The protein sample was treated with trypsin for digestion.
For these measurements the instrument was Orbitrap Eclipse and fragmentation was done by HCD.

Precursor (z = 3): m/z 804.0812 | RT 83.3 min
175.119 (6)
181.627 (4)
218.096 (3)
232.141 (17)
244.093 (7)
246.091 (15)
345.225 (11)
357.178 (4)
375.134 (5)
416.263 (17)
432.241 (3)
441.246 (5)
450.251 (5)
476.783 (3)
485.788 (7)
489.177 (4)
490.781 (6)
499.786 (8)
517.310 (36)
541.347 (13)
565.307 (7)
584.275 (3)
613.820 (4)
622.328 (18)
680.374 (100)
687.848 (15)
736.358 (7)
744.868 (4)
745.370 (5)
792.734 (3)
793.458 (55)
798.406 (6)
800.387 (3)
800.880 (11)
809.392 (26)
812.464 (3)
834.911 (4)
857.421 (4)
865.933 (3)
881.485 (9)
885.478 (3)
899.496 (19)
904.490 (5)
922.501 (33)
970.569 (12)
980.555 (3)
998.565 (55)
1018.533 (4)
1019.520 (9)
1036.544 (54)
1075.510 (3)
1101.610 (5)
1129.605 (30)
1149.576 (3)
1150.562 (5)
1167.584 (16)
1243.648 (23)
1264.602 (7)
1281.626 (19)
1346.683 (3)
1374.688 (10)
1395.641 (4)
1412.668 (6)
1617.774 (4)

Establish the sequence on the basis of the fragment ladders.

The precursor appears at m/z 804.0812 with charge 3+; its neutral mass is 2409.222 Da.

y ladder, starting at 19.018 for water plus a proton, read from the C-terminus:
y1 175.119: +156.101 = R
y2 232.141: +57.022 = G
y3 345.225: +113.084 = L/I
y4 416.263: +71.038 = A
y5 517.310: +101.047 = T
y6 680.374: +163.064 = Y
y7 793.458: +113.084 = L/I
y8 922.501: +129.043 = E
y9 1036.544: +114.043 = N
y10 1167.584: +131.040 = M
y11 1281.626: +114.042 = N
y12 1412.668: +131.042 = M
Last y ion to whole peptide (MH+): 997.56 = unidentified residues

The b series goes from the N-terminus, and its starting value is a proton (1.007):
b? 541.347: +540.340 = unidentified residues
b? 812.464: +271.117 = a mass that would fit D + R
b? 899.496: +87.032 = S
b? 998.565: +99.069 = V
b? 1129.605: +131.040 = M
b? 1243.648: +114.043 = N
b? 1374.688: +131.040 = M
b? 1617.774: +243.086 = a mass that would fit D + Q, or E + N, or G + W

Putting the steps together: {540.340}{271.117}SVMNMNELYTALGR. This is not a full sequence. L = Leu or Ile.

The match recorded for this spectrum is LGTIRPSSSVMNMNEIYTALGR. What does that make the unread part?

Gap 540.340 -> LGTIR (540.338)
Gap 271.117 -> PSS (271.117)
Total: 2409.214 Da calculated, 2409.222 Da from the precursor.

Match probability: 0.99
Fragment assignments:
y1: 175.12
y2: 232.14
y3: 345.23
y4: 416.26
y5: 517.31
y6: 680.37
y7: 793.46
y8: 922.50
y9: 1036.54
y10: 1167.58
y11: 1281.63
y12: 1412.67
b5: 541.35
b8: 812.46
b9: 899.50
b9^2: 450.25
b10: 998.57
b10^2: 499.79
b11: 1129.61
b11^2: 565.31
b12: 1243.65
b12^2: 622.33
b13: 1374.69
b13^2: 687.85
b14^2: 744.87
b15: 1617.77
b15^2: 809.39
b16^2: 865.93
y8-18: 904.49
y9-18: 1018.53
y9-17: 1019.52
y10-18: 1149.58
y10-17: 1150.56
y11-17: 1264.60
y12-17: 1395.64
b9-18: 881.49
b9-18^2: 441.25
b10-18: 980.56
b10-18^2: 490.78
b12-17^2: 613.82
b14-17^2: 736.36
b15-18^2: 800.39
b15-17^2: 800.88
b16-17^2: 857.42
a10: 970.57
a11: 1101.61
prec-17^3: 798.41
internal MN-28: 218.10
internal NE: 244.09
internal MN: 246.09
internal NEI: 357.18
internal MNE: 375.13
internal NMNE: 489.18
b14^2 iso1: 745.37